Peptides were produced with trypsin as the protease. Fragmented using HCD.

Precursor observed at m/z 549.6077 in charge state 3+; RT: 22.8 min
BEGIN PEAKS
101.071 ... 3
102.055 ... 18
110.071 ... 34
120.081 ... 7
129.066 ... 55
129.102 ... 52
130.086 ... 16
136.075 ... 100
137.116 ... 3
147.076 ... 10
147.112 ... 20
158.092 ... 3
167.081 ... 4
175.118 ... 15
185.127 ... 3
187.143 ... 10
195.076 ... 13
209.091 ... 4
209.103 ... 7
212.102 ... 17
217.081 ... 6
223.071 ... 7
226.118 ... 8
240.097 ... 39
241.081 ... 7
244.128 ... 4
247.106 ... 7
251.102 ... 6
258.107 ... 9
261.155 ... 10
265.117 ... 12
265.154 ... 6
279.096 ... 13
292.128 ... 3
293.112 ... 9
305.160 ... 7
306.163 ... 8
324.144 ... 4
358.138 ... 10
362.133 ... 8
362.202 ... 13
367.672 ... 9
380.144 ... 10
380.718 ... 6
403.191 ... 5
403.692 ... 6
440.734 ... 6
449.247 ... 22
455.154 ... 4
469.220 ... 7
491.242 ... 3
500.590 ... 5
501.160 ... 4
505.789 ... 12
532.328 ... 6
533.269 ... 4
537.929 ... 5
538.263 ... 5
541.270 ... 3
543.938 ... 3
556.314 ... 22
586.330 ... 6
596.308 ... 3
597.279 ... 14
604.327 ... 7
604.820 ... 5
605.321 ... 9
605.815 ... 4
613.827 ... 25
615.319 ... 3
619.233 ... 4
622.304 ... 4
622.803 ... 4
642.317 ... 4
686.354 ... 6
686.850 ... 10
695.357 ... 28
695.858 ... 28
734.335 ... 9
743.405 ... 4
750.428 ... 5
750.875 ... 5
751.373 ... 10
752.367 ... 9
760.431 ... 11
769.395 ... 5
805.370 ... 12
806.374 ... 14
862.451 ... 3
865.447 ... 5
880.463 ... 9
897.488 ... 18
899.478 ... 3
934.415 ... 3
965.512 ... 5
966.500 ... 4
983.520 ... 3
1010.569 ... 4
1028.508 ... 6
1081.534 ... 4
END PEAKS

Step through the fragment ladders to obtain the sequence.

Precursor m/z 549.6077, charge 3+, neutral mass 1645.801 Da.

y series, reading in from the C-terminus, initial value water plus a proton (19.018):
y1 147.112: +128.094 = K
y2 261.155: +114.043 = N
y3 362.202: +101.047 = T
y4 491.242: +129.040 = E
y5 604.327: +113.085 = L/I
y6 760.431: +156.104 = R
y7 897.488: +137.057 = H
y8 1010.569: +113.081 = L/I
The last y ion falls 636.24 short of MH+, which corresponds to residues not identified by this step

Partial sequence: <636.24>LHRLETNK. I and L are not distinguished.

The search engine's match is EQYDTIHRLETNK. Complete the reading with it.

- EQYDT: calculated 636.239, observed 636.24
Total: 1645.806 Da calculated, 1645.801 Da from the precursor.

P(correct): 0.99
Ions assigned: 101.071 [imm(Q)], 102.055 [a1], 110.071 [imm(H)], 129.102 [y1-18], 130.086 [y1-17], 136.075 [imm(Y)], 147.112 [y1], 217.081 [internal DT], 240.097 [b2-18], 241.081 [b2-17], 244.128 [y2-17], 251.102 [internal YD-28], 258.107 [b2], 261.155 [y2], 279.096 [internal YD], 292.128 [internal QY], 362.133 [internal YDT-18], 362.202 [y3], 380.144 [internal YDT], 380.718 [y6^2], 440.734 [y7-17^2], 449.247 [y7^2], 491.242 [y4], 505.789 [y8^2], 556.314 [y9^2], 604.327 [y5], 604.820 [y10-18^2], 613.827 [y10^2], 619.233 [b5-18], 686.354 [y11-18^2], 686.850 [y11-17^2], 695.357 [y11^2], 695.858 [y11^2 iso1], 743.405 [y6-17], 750.875 [y12-17^2], 760.431 [y6], 880.463 [y7-17], 897.488 [y7], 1010.569 [y8]